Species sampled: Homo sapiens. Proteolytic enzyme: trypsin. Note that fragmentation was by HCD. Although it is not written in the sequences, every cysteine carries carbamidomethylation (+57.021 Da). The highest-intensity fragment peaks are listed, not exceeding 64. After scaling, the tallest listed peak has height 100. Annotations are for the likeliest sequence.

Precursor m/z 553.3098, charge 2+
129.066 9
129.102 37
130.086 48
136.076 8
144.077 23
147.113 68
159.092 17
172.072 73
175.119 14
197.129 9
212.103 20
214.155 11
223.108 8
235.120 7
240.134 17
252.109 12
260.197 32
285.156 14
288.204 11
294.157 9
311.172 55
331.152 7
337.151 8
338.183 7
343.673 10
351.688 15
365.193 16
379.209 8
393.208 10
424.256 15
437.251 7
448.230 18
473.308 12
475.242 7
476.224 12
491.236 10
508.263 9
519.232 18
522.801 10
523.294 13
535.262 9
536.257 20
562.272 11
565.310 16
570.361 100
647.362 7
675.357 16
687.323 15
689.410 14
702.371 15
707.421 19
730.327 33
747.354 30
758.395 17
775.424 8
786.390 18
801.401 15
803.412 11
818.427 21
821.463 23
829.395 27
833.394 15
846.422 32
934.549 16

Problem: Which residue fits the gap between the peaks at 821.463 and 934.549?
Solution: The gap is 113.086, which matches leucine or isoleucine (L/I), residue mass 113.084.

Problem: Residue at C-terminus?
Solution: The residue is lysine (K).

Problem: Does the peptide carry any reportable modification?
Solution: Yes, the peptide carries carbamylation on the N-terminus.

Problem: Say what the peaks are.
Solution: 147.113 -> y1 +K; 260.197 -> y2 +I; 473.308 -> y4 +NV; 570.361 -> y5 +P; 707.421 -> y6 +H; 821.463 -> y7 +N; 934.549 -> y8 +L; 172.072 -> b1 +[+43.0058]-Q; 285.156 -> b2 +L; 536.257 -> b4 +NH; 747.354 -> b6 +PN; 846.422 -> b7 +V; 129.102 -> y1-18; 130.086 -> y1-17; 519.232 -> b4-17; 730.327 -> b6-17; 829.395 -> b7-17; 144.077 -> a1; 508.263 -> a4; 818.427 -> a7; 212.103 -> internal-PN; 235.120 -> internal-HP; 252.109 -> internal-NH; 311.172 -> internal-PNV; 365.193 -> internal-LNH; 424.256 -> internal-PNVI; 448.230 -> internal-HPNV

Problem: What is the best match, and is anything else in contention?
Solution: [+43.0058]-QLNHPNVIK (near certain)

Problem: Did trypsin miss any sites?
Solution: No missed sites.

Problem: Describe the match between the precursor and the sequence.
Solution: With a calculated m/z of 553.3093, the error comes to +1.0 ppm.

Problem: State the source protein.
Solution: Serine/threonine-protein kinase Nek7 (NEK7, Q8TDX7), residues 88 to 96.